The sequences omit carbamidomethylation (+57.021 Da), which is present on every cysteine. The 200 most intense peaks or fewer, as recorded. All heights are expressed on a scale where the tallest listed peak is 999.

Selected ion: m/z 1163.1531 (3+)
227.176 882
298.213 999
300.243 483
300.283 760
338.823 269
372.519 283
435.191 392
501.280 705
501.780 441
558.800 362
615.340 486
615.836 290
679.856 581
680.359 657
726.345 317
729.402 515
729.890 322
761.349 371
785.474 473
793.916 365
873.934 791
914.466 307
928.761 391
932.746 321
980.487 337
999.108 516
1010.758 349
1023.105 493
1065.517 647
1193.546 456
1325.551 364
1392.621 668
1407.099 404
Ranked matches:
* LLALS[Phospho]NES[Phospho]DS[Phospho]EENVCEVELDTDLFPRPR 85%
* anything else 15%
Molecular formula: C137H222N37O61P3S; Intensity explained: 52%; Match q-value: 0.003; Precursor neutral mass: 3486.437 Da; Stretches of unproven order: L4-E12, N13-V14, T21-D22, L23-R28
Peak assignments:
298.213  b3
227.176  b2
873.934  y14++
501.280  y8++
680.359  y11++ isotope
679.856  y11++
729.402  y12++
615.340  y10++
785.474  y6
501.780  y8++ isotope
793.916  y13++
1325.551  y21-NH3++
558.800  y9++
980.487  y16++
914.466  y15-H2O++

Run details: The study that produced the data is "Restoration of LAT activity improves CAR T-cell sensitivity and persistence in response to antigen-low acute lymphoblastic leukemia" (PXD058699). Sample: Homo sapiens. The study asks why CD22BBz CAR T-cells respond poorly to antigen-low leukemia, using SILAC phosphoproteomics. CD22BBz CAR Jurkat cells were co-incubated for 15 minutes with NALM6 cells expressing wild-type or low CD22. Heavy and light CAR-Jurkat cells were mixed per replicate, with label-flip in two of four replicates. Sample conditions: strain: Jurkat (CD22BBz CAR clone) co-incubated with NALM6; material: cells; time: 15 min co-incubation; extract: phosphopeptides (TiO2 and Fe-NTA enrichment); fraction: high pH fraction 5. The sample was digested using trypsin. The peptide ions were fragmented by HCD; the mass spectrometer was Q Exactive HF-X.